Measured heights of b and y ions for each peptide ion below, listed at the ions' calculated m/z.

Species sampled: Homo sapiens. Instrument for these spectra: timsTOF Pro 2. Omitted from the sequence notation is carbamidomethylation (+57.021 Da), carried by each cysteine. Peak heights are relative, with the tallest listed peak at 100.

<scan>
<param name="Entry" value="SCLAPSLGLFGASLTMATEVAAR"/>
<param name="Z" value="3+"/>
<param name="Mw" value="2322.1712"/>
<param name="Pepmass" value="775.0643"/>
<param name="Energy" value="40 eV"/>
<mzs>1424.72 1277.65 1261.62 1149.59 1062.56 1046.53 949.48 899.47 848.43 786.38 729.36 717.39 646.35 545.30 432.19 416.26 361.15 317.19 246.16</mzs>
<intensities>14 15 15 30 32 6 30 13 12 13 15 13 100 33 52 42 34 33 26</intensities>
<ann>"y14" "y13" "b13" "y11" "y10" "b10" "y9" "b9" "y8" "b8" "b7" "y7" "y6" "y5" "b4" "y4" "b3" "y3" "y2"</ann>
</scan>

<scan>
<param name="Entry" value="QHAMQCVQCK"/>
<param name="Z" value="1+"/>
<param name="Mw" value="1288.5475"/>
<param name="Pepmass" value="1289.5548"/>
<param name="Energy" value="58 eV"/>
<mzs>1024.44 953.40 756.29 596.26 534.27 468.20</mzs>
<intensities>98 16 31 79 100 39</intensities>
<ann>"y8" "y7" "b6" "b5" "y4" "b4"</ann>
</scan>

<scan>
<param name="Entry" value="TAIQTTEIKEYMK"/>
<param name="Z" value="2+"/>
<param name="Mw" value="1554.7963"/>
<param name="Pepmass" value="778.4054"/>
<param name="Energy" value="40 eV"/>
<mzs>1383.72 1278.66 1270.63 1142.58 1115.59 1041.53 940.48 811.44 745.37 698.35 616.33 570.26 515.28 441.22 414.23 286.18 278.15</mzs>
<intensities>58 28 42 89 29 25 41 73 51 32 37 12 54 36 100 98 26</intensities>
<ann>"y11" "b11" "y10" "y9" "b10" "y8" "y7" "y6" "b7" "y5" "b6" "y4" "b5" "y3" "b4" "b3" "y2"</ann>
</scan>

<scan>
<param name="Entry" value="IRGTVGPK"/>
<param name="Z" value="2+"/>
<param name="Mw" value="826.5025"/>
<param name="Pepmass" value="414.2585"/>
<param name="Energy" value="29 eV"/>
<mzs>714.43 584.35 558.32 527.33 501.30 428.26 400.26 301.19 147.11</mzs>
<intensities>13 93 68 54 48 57 11 51 100</intensities>
<ann>"y7" "b6" "y6" "b5" "y5" "b4" "y4" "y3" "y1"</ann>
</scan>

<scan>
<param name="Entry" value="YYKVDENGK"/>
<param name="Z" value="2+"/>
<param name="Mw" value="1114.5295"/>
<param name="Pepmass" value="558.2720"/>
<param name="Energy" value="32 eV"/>
<mzs>952.47 789.41 661.32 562.25 447.22 318.18</mzs>
<intensities>13 12 89 100 82 62</intensities>
<ann>"y8" "y7" "y6" "y5" "y4" "y3"</ann>
</scan>

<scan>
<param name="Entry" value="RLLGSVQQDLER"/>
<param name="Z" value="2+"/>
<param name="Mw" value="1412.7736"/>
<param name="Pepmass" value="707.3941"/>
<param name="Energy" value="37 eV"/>
<mzs>1257.68 1239.67 1110.63 997.54 882.52 788.39 754.46 660.33 626.40 527.33 417.25</mzs>
<intensities>63 47 40 65 86 19 19 40 67 49 100</intensities>
<ann>"y11" "b11" "b10" "b9" "b8" "y6" "b7" "y5" "b6" "b5" "y3"</ann>
</scan>